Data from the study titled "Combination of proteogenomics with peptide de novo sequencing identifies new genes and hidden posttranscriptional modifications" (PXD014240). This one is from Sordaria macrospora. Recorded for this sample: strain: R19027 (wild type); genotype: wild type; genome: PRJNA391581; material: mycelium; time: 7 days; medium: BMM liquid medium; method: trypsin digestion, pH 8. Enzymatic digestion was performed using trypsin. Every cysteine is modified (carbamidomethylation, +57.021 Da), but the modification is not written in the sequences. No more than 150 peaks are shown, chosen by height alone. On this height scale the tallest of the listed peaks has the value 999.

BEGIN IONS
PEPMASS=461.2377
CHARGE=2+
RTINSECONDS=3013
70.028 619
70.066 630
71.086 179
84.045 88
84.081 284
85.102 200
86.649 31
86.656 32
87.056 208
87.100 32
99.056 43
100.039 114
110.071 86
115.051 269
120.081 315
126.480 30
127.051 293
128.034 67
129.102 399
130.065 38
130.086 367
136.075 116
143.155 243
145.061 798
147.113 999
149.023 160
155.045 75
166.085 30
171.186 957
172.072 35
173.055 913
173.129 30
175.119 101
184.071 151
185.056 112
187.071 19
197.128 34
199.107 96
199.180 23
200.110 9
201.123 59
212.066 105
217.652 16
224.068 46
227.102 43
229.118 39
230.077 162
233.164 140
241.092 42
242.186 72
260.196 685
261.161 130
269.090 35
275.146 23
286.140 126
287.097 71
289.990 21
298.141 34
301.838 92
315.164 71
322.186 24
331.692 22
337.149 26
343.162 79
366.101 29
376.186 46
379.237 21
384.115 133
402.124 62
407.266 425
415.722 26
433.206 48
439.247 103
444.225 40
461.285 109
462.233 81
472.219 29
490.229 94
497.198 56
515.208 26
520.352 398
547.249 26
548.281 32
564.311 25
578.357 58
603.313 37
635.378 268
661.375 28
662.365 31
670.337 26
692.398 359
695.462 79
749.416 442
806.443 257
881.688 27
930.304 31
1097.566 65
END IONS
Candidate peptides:
1. N(deam)GGGDLFLK: confident, 99%
Elemental formula: C41H64N10O14; Precursor error: +0.5 ppm; Bond coverage: 8 of 8; Neutral mass: 920.461 Da
Ions assigned:
y(1)	147.11
b(2)	173.06
a(2)	145.06
y(2)	260.20
y(7)	749.42
y(3)	407.27
y(1)-H2O	129.10
y(4)	520.35
y(1)-NH3	130.09
y(6)	692.40
immonium F	120.08
immonium K-NH3	84.08
int. GG	115.05
y(5)	635.38
y(8)	806.44
int. GG-CO	87.06
b(3)	230.08
int. LF-CO	233.16
b(5)-H2O	384.12
int. LF	261.16
int. GDL	286.14
b(3)-H2O	212.07
int. GGDL	343.16
b(2)-H2O	155.05
y(2)-H2O	242.19
b(4)	287.10
b(5)	402.12
int. DL-CO	201.12
b(6)-H2O	497.20
int. GDLF	433.21
int. DLF	376.19
int. DL	229.12
b(4)-H2O	269.09
int. GGG	172.07
b(6)	515.21